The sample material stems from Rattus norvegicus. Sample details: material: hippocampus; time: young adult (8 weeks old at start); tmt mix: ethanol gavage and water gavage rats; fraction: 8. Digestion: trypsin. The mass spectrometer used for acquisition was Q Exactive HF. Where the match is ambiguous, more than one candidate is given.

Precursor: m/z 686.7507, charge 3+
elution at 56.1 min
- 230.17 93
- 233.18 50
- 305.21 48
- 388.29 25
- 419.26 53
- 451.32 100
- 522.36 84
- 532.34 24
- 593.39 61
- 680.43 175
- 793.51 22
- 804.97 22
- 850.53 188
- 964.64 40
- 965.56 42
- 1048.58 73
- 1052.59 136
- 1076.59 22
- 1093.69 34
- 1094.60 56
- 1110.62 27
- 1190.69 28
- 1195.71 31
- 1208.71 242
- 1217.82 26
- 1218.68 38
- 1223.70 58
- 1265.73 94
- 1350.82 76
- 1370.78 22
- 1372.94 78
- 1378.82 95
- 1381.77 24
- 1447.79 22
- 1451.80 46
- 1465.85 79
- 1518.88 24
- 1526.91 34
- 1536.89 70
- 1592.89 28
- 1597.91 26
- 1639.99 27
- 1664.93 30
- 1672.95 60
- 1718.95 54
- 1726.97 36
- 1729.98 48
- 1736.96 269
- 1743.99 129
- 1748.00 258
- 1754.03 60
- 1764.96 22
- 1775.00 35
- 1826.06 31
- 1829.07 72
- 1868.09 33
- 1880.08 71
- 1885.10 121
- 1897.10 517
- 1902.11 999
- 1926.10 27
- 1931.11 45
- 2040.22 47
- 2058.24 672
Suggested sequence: [TMTpro]-NLK[TMTpro]EDGISAAK[TMTpro] [very high, 99%]
Modifications: a TMTpro tag on the N-terminus, a TMTpro tag on K3 and a TMTpro tag on K11
Elemental formula: C72[13C]21H159N17[15N]6O27
Precursor mass error: +0.0 ppm
Intensity explained: 38%
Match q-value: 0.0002
Species: Rattus norvegicus
Observed mass: 2057.230 Da
Order not fixed by the main ion series: none
Identified fragments:
451.32  y1
522.36  y2
593.39  y3
680.43  y4
793.51  y5
850.53  y6
965.56  y7
1094.60  y8
1526.91  y9
1639.99  y10
419.26  b1
532.34  b2
964.64  b3
1093.69  b4
1208.71  b5
1265.73  b6
1378.82  b7
1465.85  b8
1536.89  b9
1076.59  y8-H2O
1518.88  b9-H2O
1350.82  a7
2058.24  prec
305.21  cleaved tag